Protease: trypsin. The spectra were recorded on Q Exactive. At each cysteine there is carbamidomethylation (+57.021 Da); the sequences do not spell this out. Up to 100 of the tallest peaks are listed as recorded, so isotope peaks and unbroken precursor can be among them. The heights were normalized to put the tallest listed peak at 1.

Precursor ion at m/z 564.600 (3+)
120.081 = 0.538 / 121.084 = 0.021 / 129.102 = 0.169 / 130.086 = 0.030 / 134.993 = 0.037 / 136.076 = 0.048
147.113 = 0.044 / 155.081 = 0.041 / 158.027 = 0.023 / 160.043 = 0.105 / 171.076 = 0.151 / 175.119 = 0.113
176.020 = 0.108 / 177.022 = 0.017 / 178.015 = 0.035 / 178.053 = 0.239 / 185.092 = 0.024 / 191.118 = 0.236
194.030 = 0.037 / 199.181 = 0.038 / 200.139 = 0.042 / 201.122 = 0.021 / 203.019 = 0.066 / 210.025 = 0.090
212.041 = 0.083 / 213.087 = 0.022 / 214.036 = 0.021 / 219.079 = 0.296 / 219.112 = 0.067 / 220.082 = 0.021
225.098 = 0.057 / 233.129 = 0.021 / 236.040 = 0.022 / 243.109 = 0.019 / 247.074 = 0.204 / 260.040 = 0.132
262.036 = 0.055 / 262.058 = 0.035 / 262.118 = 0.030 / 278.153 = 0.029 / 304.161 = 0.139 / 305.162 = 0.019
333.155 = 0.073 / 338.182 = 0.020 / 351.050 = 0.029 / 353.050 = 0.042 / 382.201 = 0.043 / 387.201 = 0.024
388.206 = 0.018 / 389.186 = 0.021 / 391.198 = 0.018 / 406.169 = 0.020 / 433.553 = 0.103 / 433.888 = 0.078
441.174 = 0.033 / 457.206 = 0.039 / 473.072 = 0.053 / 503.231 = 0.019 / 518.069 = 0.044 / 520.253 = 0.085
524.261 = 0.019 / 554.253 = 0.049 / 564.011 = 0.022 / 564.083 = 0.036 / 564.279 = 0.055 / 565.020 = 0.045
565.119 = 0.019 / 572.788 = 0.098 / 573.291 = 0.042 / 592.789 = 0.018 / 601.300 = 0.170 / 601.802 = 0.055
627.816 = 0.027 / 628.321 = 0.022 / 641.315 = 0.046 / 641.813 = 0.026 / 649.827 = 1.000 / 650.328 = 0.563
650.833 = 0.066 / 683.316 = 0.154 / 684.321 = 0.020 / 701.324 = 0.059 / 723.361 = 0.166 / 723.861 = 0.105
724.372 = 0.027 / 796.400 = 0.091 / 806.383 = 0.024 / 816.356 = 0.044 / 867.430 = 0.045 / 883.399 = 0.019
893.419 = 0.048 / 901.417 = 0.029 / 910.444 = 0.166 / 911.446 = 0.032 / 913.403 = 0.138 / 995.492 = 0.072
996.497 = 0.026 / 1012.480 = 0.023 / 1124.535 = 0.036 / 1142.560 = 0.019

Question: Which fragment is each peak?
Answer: immonium F (120.081), immonium F+i (121.084), immonium Y (136.076), internal PG (155.081), y1 (175.119), a2 (219.079), a2+i (220.082), b2 (247.074), y2 (304.161), y2+i (305.162), y11^3 (433.553), y11^3+i (433.888), y8^2 (524.261), y9^2 (572.788), y9^2+i (573.291), y10-NH3^2 (592.789), y10^2 (601.300), y10^2+i (601.802), y11-NH3^2 (641.315), y11-NH3^2+i (641.813), y11^2 (649.827), y11^2+i (650.328), y11^2+2i (650.833), y12^2 (723.361), y12^2+i (723.861), y7-NH3 (867.430)

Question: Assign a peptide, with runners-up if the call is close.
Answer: DMFPGPYPRTPEER, 0.99